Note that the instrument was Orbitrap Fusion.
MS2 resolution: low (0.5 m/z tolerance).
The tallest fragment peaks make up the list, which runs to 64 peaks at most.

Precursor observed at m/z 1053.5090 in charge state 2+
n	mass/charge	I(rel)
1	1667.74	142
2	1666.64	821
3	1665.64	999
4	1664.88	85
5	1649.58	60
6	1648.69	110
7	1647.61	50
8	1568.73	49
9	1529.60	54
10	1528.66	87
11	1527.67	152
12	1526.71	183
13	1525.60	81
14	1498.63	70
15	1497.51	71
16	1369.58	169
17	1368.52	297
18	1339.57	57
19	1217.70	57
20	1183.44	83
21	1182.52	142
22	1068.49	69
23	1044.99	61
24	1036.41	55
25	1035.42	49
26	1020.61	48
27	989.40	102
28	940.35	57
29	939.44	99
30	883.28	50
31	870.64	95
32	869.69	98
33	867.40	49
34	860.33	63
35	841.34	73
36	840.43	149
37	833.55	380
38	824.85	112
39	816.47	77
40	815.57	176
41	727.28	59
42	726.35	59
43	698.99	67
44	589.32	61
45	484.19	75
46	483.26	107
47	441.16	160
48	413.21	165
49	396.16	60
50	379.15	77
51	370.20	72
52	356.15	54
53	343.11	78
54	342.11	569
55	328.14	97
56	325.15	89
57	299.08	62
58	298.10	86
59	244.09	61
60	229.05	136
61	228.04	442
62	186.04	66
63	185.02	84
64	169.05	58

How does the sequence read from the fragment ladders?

The precursor's neutral mass is 2105.003 Da, given m/z 1053.5090 and charge 2+.

The y series is read from the C-terminus and starts from water plus a proton (19.018):
y 185.02: +166.00 = unidentified residues
y 299.08: +114.06 = N
y 370.20: +71.12 = A
y 483.26: +113.06 = L/I
y 726.35: +243.09 = a gap, perhaps D + K/Q, or E + N, or G + W, or R + S
y 840.43: +114.08 = N
y 939.44: +99.01 = V
y 1068.49: +129.05 = E
y 1182.52: +114.03 = N
y 1368.52: +186.00 = a gap, perhaps W, or A + D, or E + G, or S + V
y 1497.51: +128.99 = E
y 1568.73: +71.22 = A
y 1665.64: +96.91 = P
Last y ion to MH+: 440.37 = unidentified residues

b series | from N-terminus | start H+ (1.007):
b2 228.04: +227.03 = a gap, perhaps A + R, or K/Q + V, or L/I + N
b3 342.11: +114.07 = N
b4 441.16: +99.05 = V

So far the sequence reads (227.03 Da)NVPAE(186.00 Da)NEVN(243.09 Da)LAN(166.00 Da), with masses in place of the unread parts. L stands for leucine or isoleucine, which have the same mass.

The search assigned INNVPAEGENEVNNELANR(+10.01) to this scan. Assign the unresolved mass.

The gap of 227.03 is IN, calculated 227.127.
The gap of 186.00 is GE, calculated 186.064.
The gap of 243.09 is NE, calculated 243.086.
The gap of 166.00 is R(+10.01), calculated 166.109.
The peptide's calculated mass is 2105.001 Da.

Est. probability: 0.99
Fragment assignments: 185.02 is y_1, 228.04 is b_2, 299.08 is y_2, 325.15 is b_3-17, 342.11 is b_3, 370.20 is y_3, 413.21 is a_4, 441.16 is b_4, 483.26 is y_4, 726.35 is y_6, 833.55 is y_15^2, 840.43 is y_7, 841.34 is y_7 iso1, 939.44 is y_8, 940.35 is y_8 iso1, 1068.49 is y_9, 1182.52 is y_10, 1183.44 is y_10 iso1, 1368.52 is y_12, 1369.58 is y_12 iso1, 1497.51 is y_13, 1498.63 is y_13 iso1, 1568.73 is y_14, 1647.61 is y_15-18, 1648.69 is y_15-17, 1649.58 is y_15-17 iso1, 1665.64 is y_15, 1666.64 is y_15 iso1